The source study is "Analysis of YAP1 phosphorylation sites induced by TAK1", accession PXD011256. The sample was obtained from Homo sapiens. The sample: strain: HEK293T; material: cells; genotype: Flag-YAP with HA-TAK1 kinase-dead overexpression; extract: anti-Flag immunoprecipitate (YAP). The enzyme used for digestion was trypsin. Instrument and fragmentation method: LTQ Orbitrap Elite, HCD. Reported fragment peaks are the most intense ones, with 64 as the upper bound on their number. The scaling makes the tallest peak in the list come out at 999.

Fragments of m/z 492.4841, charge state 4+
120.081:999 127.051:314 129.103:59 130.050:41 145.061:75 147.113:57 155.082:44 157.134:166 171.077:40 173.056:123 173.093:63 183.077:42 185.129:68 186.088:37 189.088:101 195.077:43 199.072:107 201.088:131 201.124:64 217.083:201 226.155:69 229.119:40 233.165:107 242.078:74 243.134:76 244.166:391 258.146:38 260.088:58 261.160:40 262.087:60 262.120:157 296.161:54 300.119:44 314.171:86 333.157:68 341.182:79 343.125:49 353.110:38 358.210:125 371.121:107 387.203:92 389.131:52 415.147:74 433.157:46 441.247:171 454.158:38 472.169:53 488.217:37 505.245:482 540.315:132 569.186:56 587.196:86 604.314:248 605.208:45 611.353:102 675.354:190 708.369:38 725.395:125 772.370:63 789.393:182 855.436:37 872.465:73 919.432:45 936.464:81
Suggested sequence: GDSETDLEALFNAVM(ox)NPK
Estimated probability: 0.99
Calculated monoisotopic mass: 1965.8990 Da; Cleavages seen: 12 of 17; From protein: Transcriptional coactivator YAP1 (YAP1, P46937); Location: 59-76; Taxon: Homo sapiens; Residues the ladder does not order: G1-D2, T5-D6, L7-L10
Peaks accounted for:
mz,ion
120.081,immonium F
129.103,y1-H2O
145.061,a2
147.113,y1
157.134,internal AL-CO
173.056,b2
173.093,internal EA-CO
183.077,internal EA-H2O
185.129,internal AL
186.088,internal NA
189.088,internal SE-CO
199.072,internal SE-H2O
201.088,internal EA
201.124,internal DL-CO
217.083,internal SE
226.155,y2-H2O
229.119,internal DL
233.165,internal LF-CO
242.078,b3-H2O
243.134,internal LE
244.166,y2
260.088,b3
261.160,internal LF
262.087,internal M(ox)N
262.120,internal FN
296.161,internal LEA-H2O
314.171,internal LEA
333.157,internal FNA
341.182,y3-NH3
358.210,y3
371.121,b4-H2O
389.131,b4
433.157,internal DSET
441.247,y4-CH4SO
472.169,b5-H2O
505.245,y4
540.315,y5-CH4SO
587.196,b6-H2O
604.314,y5
605.208,b6
611.353,y6-CH4SO
675.354,y6
725.395,y7-CH4SO
772.370,y7-NH3
789.393,y7
872.465,y8-CH4SO
919.432,y8-NH3
936.464,y8